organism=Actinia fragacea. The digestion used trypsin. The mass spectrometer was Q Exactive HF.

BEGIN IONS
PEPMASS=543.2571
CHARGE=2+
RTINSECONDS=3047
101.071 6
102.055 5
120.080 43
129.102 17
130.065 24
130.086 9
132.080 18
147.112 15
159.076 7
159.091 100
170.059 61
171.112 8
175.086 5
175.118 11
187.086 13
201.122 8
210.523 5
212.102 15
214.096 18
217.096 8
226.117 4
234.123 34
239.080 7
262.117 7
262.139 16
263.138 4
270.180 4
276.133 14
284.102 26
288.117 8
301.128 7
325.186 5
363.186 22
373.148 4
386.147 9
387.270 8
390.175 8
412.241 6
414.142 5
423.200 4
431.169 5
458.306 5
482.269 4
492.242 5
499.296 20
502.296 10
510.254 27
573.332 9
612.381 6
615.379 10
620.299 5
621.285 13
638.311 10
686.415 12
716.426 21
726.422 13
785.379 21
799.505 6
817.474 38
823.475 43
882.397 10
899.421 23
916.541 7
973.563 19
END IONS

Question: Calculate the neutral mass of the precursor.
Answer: 1084.500 Da, i.e. (m/z − 1.00728) × 2.

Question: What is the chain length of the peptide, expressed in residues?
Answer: Residue count: 8.

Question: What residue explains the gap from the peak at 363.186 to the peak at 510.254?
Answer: A gap of 147.068 fits phenylalanine (F), residue mass 147.068.

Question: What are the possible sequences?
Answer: WNFQFTDK
P(correct): 99%

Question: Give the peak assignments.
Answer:
147.112,y1+ +K
262.139,y2+ +D
363.186,y3+ +T
510.254,y4+ +F
638.311,y5+ +Q
785.379,y6+ +F
899.421,y7+ +N
301.128,b2+ +WN
129.102,y1-H2O+
130.086,y1-NH3+
492.242,y4-H2O+
620.299,y5-H2O+
621.285,y5-NH3+
882.397,y7-NH3+
284.102,b2-NH3+
431.169,b3-NH3+
390.175,int NFQ
423.200,int FQF
101.071,Imm-Q
120.080,Imm-F
159.091,Imm-W
Probable co-eluting peptide: NFPNLPNLR (2+), giving y1+ 175.118, b2+ 262.117, y4+ 499.296, y5+ 612.381, y6+ 726.422, y7+ 823.475